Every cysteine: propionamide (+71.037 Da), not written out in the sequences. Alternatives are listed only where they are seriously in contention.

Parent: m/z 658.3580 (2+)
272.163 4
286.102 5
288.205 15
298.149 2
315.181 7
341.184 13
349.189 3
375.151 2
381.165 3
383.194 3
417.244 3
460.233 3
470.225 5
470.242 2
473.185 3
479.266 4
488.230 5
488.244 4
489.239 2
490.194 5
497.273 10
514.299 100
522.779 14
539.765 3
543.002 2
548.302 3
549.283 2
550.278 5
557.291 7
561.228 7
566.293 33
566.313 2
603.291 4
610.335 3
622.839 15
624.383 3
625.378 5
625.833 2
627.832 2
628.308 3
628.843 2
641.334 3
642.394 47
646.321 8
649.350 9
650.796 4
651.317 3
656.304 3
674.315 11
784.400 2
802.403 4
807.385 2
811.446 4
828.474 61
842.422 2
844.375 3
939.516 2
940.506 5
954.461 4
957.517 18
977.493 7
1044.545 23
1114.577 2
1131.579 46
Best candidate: ALSSEWKPEIR
Confidence: confident, 99%
Elemental formula: C59H94N16O18
Calculated monoisotopic mass: 1314.6932 Da
Precursor mass error: +6.3 ppm
Intensity explained: 82%
Organism: Homo sapiens
Precursor neutral mass: 1314.701 Da
Order taken from the database: I10-R11
Peak identities: {"y4": 514.299, "y6": 828.474, "y5": 642.394, "y9": 1131.579, "y9^2": 566.293, "y8": 1044.545, "y7": 957.517, "y10^2": 622.839, "y2": 288.205, "y8^2": 522.779, "b4-H2O": 341.184, "b6": 674.315, "y4-NH3": 497.273, "prec-H2O^2": 649.350, "a6": 646.321, "y9-H2O^2": 557.291, "internal-WK": 315.181, "y5-NH3": 625.378, "internal-SSEW": 490.194, "b5-H2O": 470.225, "y7-NH3": 940.506, "b5": 488.230, "y6-NH3": 811.446, "b3": 272.163, "y7^2": 479.266, "b7": 802.403, "y5-H2O": 624.383, "b6-H2O": 656.304, "y3": 417.244, "b7-H2O": 784.400, "y7-H2O": 939.516}

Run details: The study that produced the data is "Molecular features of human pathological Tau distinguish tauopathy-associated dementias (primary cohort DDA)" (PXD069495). The sample was obtained from Homo sapiens. Sample conditions: material: cerebral cortex; clinical group: Alzheimer disease; extract: sarkosyl-insoluble fraction. Proteolytic enzyme: trypsin. For these measurements the instrument was timsTOF Pro.